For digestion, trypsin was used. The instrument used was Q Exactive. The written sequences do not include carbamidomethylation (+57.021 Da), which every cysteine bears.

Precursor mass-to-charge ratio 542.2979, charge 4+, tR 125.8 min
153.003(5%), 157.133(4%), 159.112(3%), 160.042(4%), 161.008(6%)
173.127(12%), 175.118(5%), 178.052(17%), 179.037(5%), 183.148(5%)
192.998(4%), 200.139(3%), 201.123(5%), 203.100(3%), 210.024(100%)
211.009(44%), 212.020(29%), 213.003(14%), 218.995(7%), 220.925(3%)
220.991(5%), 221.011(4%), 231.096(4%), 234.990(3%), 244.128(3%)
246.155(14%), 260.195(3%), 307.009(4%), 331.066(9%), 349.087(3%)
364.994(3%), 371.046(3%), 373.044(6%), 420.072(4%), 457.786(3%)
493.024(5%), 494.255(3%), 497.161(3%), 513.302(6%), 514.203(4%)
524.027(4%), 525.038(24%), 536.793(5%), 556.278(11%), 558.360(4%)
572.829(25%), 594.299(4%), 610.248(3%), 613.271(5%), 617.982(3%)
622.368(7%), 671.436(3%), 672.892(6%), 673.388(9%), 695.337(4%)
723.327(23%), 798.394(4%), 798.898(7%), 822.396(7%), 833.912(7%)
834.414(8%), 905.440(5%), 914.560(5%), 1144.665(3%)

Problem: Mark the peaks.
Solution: 260.195 y2, 457.786 y8++, 513.302 y9-H2O++, 558.360 y5, 572.829 y10++, 594.299 b5, 622.368 y11++, 671.436 y6, 672.892 y12++, 673.388 y12++ isotope, 695.337 a6, 723.327 b6, 822.396 b7, 905.440 b8-H2O, 914.560 y8, 1144.665 y10

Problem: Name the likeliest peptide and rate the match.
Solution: ILHDDEVTVTEDKINALIK
Match probability: 99%

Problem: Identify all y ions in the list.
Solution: y2, y5, y6, y8, y10, y11 and y12.

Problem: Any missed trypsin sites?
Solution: Cleavage did not occur after K13; the total is 1.

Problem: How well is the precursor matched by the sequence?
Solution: The calculated m/z is 542.2968, so the error is +2.1 ppm.

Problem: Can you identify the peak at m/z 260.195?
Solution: m/z 260.195 = y2; the last 2 residues (IK), charge 1+.